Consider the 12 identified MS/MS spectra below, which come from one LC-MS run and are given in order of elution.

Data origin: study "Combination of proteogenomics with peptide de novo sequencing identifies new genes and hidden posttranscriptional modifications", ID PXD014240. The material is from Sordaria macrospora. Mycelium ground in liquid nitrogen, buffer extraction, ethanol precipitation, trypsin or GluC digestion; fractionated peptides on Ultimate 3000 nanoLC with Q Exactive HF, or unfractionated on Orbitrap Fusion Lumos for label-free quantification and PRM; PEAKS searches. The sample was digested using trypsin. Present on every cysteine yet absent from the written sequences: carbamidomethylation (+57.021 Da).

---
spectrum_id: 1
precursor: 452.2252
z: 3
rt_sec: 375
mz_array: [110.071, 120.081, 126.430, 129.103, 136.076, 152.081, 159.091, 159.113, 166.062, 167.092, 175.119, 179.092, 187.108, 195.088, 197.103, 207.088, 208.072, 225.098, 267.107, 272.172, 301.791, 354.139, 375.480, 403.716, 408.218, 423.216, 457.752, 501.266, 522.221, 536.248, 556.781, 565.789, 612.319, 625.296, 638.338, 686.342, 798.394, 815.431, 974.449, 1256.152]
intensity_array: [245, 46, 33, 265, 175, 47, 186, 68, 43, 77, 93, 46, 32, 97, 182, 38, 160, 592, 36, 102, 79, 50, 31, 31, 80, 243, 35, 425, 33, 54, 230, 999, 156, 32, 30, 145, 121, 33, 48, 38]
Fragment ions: y1 175.119; y2 272.172; y6 815.431; y6++ 408.218; y7++ 457.752; y8++ 501.266; y9++ 565.789; y10+++ 423.216; b2 225.098; b3 354.139; y5-NH3 612.319; y6-NH3 798.394; y9-H2O++ 556.781; b2-H2O 207.088; a2 197.103; internal SV-CO 159.113; internal SV 187.108; internal HE 267.107; Imm-H 110.071; Imm-W 159.091
Candidate: SHESVWNSRPR (confidence 99%)
Precursor mass error: -0.0 ppm; Intensity explained: 72%; Protein match: 40S ribosomal protein S29 (SMACR_12701, A0A8S8ZWV9)

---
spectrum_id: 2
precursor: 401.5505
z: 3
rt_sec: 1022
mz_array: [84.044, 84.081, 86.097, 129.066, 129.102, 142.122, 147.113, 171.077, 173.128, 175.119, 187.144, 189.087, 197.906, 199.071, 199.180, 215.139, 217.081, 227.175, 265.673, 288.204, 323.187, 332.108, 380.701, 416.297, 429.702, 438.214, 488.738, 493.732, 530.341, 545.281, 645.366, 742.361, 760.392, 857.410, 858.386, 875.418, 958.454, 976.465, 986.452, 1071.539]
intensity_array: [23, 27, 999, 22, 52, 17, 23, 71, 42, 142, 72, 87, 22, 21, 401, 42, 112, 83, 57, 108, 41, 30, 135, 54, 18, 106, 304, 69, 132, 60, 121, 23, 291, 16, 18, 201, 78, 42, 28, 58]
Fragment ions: y1 175.119; y2 288.204; y3 416.297; y4 530.341; y4++ 265.673; y5 645.366; y5++ 323.187; y6 760.392; y6++ 380.701; y7 875.418; y7++ 438.214; y8 976.465; y8++ 488.738; y9++ 545.281; b2 227.175; y7-H2O 857.410; y7-NH3 858.386; y7-NH3++ 429.702; y8-H2O 958.454; y9-H2O 1071.539; a2 199.180; internal LT-CO 187.144; internal TD-CO 189.087; internal TD-H2O 199.071; internal LT 215.139; internal TD 217.081; internal TDD 332.108; Imm-K-NH3 84.081; Imm-L/I 86.097
Candidate: LLTDDDNKIR (confidence 99%)
Precursor mass error: -0.5 ppm; Intensity explained: 91%; Protein match: Transcription elongation factor Spt6 (SMACR_06525, A0A8S8ZCZ9)

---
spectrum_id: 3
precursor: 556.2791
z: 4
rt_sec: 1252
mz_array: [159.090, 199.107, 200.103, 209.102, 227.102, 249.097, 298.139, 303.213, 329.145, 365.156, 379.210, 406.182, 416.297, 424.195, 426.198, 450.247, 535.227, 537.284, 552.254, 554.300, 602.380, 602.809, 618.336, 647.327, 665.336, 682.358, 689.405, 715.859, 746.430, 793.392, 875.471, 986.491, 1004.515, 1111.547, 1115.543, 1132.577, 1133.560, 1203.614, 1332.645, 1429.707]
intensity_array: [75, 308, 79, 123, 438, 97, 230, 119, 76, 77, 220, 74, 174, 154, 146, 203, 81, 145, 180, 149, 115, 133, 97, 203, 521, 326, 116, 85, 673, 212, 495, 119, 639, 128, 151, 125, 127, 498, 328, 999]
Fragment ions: y2 303.213; y3 416.297; y4 602.380; y5 689.405; y6 746.430; y7 875.471; y8 1004.515; y9 1132.577; y10 1203.614; y11 1332.645; y12 1429.707; b3 379.210; b4 450.247; b5 537.284; b6 665.336; b7 793.392; y8-H2O 986.491; y9-NH3 1115.543; b6-H2O 647.327; parent++ 1111.547; internal PE-CO 199.107; internal AQ 200.103; internal HA 209.102; internal PE 227.102; internal PEA 298.139; internal EAQ 329.145; internal QHAS 424.195; internal QPEA 426.198; Imm-W 159.090
Candidate: IQHASQQPEAQEEGSWLRK (confidence 99%)
Precursor mass error: -0.1 ppm; Intensity explained: 85%; Protein match: Uncharacterized protein (SMACR_00458, A0A8S8ZR84)

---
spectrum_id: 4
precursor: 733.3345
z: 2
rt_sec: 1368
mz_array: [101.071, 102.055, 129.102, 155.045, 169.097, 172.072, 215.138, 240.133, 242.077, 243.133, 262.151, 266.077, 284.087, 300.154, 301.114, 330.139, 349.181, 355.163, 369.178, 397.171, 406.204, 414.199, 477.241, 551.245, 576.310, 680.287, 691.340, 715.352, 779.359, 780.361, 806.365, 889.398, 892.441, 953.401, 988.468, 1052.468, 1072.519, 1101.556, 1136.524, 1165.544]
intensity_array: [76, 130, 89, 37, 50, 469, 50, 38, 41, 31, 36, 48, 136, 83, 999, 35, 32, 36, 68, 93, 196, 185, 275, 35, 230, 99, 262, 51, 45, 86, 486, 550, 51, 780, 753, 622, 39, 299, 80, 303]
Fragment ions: y2 262.151; y3 349.181; y4 406.204; y5 477.241; y6 576.310; y7 691.340; y8 806.365; y9 953.401; y10 1052.468; y11 1165.544; b2 172.072; b3 301.114; b4 414.199; y9-CH4SO 889.398; y10-CH4SO 988.468; y11-CH4SO 1101.556; b2-NH3 155.045; b3-NH3 284.087; b4-NH3 397.171; internal EI-CO 215.138; internal EI 243.133; internal GEI 300.154; Imm-E 102.055
Candidate: NGEIVM(+15.99)DDVAGSSR (confidence 99%)
Precursor mass error: +2.0 ppm; Intensity explained: 88%; Protein match: Uncharacterized protein (SMACR_02808, A0A8S8ZZA8)

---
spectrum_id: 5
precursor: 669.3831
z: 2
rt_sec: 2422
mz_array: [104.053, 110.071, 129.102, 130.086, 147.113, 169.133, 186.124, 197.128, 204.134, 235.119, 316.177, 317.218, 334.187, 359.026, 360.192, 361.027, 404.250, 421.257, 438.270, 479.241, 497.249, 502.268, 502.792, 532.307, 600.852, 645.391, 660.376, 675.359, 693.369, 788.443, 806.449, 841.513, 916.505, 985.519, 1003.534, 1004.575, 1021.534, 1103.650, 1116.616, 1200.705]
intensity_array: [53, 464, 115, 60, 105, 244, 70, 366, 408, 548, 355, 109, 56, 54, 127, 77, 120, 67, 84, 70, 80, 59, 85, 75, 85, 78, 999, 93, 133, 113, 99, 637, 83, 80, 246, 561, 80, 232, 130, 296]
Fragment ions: y1 147.113; y2 204.134; y3 317.218; y4 404.250; y5 532.307; y6 645.391; y8 841.513; y8++ 421.257; y9 1004.575; y9++ 502.792; y10 1103.650; y11 1200.705; y11++ 600.852; b2 235.119; b3 334.187; b4 497.249; b6 693.369; b7 806.449; y1-H2O 129.102; y1-NH3 130.086; y2-H2O 186.124; b3-H2O 316.177; b4-H2O 479.241; b6-H2O 675.359; b7-H2O 788.443; b8-H2O 916.505; b9-H2O 1003.534; b9-H2O++ 502.268; b10-H2O 1116.616; parent-H2O++ 660.376; internal PV-CO 169.133; internal PV 197.128; internal PVY 360.192; internal PVLQ 438.270; Imm-H 110.071
Candidate: HPVYPVLQSIGK (confidence 99%)
Precursor mass error: +1.0 ppm; Intensity explained: 96%; Protein match: Extradiol ring-cleavage dioxygenase class III enzyme subunit B domain-containing protein (SMACR_05472, A0A8S8ZG31)

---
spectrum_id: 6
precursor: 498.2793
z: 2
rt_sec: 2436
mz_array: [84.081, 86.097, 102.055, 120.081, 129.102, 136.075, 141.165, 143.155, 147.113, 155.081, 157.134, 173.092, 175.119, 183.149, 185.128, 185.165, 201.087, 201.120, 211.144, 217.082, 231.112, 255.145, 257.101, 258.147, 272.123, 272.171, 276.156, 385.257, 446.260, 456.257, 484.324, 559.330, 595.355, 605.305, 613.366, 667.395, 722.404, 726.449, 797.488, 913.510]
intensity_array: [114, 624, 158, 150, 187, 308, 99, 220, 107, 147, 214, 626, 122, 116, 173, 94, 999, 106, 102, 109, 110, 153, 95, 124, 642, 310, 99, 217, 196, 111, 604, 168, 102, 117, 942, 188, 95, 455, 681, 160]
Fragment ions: y1 175.119; y4 456.257; b2 217.082; Imm-L/I 86.097
Candidate: TDLPLPPSR (confidence 90%)
Precursor mass error: -0.7 ppm; Intensity explained: 9%; Protein match: TFIID subunit TAF5 NTD2 domain-containing protein (SMACR_04450, A0A8S8ZYJ8)

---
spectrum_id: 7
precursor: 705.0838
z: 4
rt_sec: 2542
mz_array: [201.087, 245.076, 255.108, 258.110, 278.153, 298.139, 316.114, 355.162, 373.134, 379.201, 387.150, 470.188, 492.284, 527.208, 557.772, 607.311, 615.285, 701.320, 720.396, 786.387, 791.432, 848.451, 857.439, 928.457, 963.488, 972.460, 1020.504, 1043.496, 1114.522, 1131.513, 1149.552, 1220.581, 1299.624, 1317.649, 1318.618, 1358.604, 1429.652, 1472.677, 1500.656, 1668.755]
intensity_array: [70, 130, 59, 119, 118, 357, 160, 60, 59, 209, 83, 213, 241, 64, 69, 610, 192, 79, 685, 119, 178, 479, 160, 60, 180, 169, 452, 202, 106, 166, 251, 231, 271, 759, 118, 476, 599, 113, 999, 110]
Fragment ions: y2 278.153; y3 379.201; y4 492.284; y5 607.311; y6 720.396; y7 791.432; y8 848.451; y9 963.488; y10 1020.504; y11 1149.552; y12 1220.581; y13 1317.649; b7 786.387; b8 857.439; b9 972.460; b10 1043.496; b11 1114.522; b11++ 557.772; b12++ 615.285; b13 1358.604; b14 1429.652; b15 1500.656; b17 1668.755; y11-H2O 1131.513; y13-H2O 1299.624; a15 1472.677; internal EA 201.087; internal DE 245.076; internal DAA 258.110; internal PAE 298.139; internal EDA 316.114; internal PAEG 355.162; internal DAAD 373.134; internal EDAA 387.150; internal PAEGD 470.188; internal PAEGDG 527.208
Candidate: VKKDEDAADAADEAAPAEGDGAIDLTMK (confidence 99%)
Precursor mass error: +1.4 ppm; Intensity explained: 97%; Protein match: Translation initiation factor IF2/IF5 domain-containing protein (SMACR_07512, A0A8S8ZUL0)

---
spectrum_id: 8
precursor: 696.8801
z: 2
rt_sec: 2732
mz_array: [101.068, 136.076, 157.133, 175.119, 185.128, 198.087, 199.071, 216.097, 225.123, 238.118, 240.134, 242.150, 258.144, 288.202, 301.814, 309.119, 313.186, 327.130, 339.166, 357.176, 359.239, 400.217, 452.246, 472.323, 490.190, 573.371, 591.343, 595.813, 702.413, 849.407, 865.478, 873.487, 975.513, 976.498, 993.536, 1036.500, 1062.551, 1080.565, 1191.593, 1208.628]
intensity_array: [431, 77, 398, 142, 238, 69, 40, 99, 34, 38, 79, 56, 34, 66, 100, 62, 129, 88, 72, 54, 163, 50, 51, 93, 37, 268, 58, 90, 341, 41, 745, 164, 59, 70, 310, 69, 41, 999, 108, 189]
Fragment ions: y1 175.119; y2 288.202; y3 359.239; y4 472.323; y5 573.371; y6 702.413; y7 865.478; y8 993.536; y9 1080.565; y10 1208.628; b2 185.128; b3 313.186; b4 400.217; y9-H2O 1062.551; y10-NH3 1191.593; y10-H2O++ 595.813; a2 157.133; internal QS-H2O 198.087; internal QS 216.097; internal LQ 242.150; Imm-Y 136.076
Candidate: ALQSQYETLAIR (confidence 99%)
Precursor mass error: +3.4 ppm; Intensity explained: 75%; Protein match: Raptor N-terminal CASPase-like domain-containing protein (SMACR_01305, A0A8S8ZWD8)

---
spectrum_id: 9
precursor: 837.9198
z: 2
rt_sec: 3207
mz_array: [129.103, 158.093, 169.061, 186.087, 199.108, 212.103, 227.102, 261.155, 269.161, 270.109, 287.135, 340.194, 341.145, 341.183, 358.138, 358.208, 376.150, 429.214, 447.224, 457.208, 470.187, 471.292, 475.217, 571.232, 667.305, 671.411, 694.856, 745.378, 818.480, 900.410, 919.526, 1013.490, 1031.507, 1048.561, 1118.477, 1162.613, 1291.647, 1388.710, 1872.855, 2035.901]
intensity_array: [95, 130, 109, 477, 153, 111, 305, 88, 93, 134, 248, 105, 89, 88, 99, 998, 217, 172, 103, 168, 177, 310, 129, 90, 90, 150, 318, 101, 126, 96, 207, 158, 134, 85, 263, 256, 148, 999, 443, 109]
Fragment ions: y2 261.155; y3 358.208; y4 471.292; y6 671.411; y7 818.480; y8 919.526; y9 1048.561; y10 1162.613; y11 1291.647; y12 1388.710; y12++ 694.856; y13++ 745.378; b2 186.087; b3 287.135; y1-H2O 129.103; y3-NH3 341.183; b2-NH3 169.061; b3-NH3 270.109; a2 158.093; internal TP 199.108; internal PN 212.103; internal PE 227.102; internal PEN 341.145; internal PENE 470.187; internal PENET 571.232
Candidate: NATPENETFSILPNK (confidence 99%)
Precursor mass error: -0.6 ppm; Intensity explained: 72%; Protein match: aldehyde dehydrogenase (NAD(+)) (SMACR_03754, A0A8S8ZIJ7)

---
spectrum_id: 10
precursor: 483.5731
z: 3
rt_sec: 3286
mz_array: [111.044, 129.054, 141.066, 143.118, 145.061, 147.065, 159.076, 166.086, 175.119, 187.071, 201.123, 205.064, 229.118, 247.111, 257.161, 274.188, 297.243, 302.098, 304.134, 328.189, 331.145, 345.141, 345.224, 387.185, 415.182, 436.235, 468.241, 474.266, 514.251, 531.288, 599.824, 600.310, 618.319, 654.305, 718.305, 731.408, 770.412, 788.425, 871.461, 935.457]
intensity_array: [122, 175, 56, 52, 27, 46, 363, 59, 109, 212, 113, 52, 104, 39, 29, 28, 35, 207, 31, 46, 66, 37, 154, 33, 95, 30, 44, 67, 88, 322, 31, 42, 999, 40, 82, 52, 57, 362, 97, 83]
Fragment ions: y1 175.119; y2 274.188; y3 345.224; y4 474.266; y5 531.288; y6 618.319; y7 731.408; y8 788.425; y9 935.457; b2 187.071; b3 302.098; b4 415.182; b5 514.251; b7 718.305; y2-NH3 257.161; y6-H2O 600.310; y8-H2O 770.412; y9-CH4SO 871.461; b7-CH4SO 654.305; a2 159.076; a4 387.185; internal SG 145.061; internal LS 201.123; internal M(+15.99)G 205.064; internal DL 229.118; internal VM(+15.99) 247.111; internal VM(+15.99)G 304.134; internal DLV 328.189; internal SGEA 345.141
Candidate: DADLVM(+15.99)GLSGEAVR (confidence 99%)
Precursor mass error: -0.2 ppm; Intensity explained: 85%; Protein match: 5-oxoprolinase (SMACR_03136, A0A8S8ZXX1)

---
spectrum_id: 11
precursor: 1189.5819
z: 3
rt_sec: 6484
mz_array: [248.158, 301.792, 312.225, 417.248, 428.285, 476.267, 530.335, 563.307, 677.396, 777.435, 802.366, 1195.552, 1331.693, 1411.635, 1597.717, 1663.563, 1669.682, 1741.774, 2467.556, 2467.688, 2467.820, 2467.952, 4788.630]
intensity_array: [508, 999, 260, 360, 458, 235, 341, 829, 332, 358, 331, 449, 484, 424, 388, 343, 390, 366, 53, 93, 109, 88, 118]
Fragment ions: y2 248.158; y4 476.267; y5 563.307; y7 777.435; y10 1195.552; y12 1411.635; y14 1669.682; b3 312.225; b5 530.335; b13 1331.693
Candidate: VVIFAPGAVYENAPLWVAEESECEETLSDITK (confidence 90%)
Precursor mass error: +1.8 ppm; Intensity explained: 51%; Protein match: Uncharacterized protein (SMACR_09199, A0A8S9A4K1)

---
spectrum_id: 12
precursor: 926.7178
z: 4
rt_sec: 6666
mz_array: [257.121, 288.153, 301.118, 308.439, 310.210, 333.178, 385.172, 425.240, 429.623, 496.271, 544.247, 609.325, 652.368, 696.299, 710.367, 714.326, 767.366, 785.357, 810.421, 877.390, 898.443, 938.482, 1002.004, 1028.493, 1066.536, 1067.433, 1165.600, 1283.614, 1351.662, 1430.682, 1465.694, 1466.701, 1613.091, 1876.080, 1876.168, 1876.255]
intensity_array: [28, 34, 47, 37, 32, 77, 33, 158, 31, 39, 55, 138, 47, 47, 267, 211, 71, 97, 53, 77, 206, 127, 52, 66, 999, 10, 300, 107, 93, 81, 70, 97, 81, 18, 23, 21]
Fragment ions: y3 333.178; y5 609.325; y6 710.367; y8 938.482; y10 1066.536; y11 1165.600; y13 1351.662; y14 1465.694; y19++ 1002.004; b3 288.153; b7 714.326; b8 785.357; b9 898.443; b12 1283.614; b13 1430.682; b4-H2O 385.172; b8-H2O 767.366; internal QQ 257.121; internal PLV 310.210; internal PLVD 425.240; internal PDVAI 496.271; y14 iso1 1466.701
Candidate: SLSDPDVAIEQQFISAPLVDINGEVGAEVTYLGEK (confidence 90%)
Precursor mass error: -2.6 ppm; Intensity explained: 84%; Protein match: Heat shock protein Hsp88 (SMACR_01721, A0A8S8ZYJ1)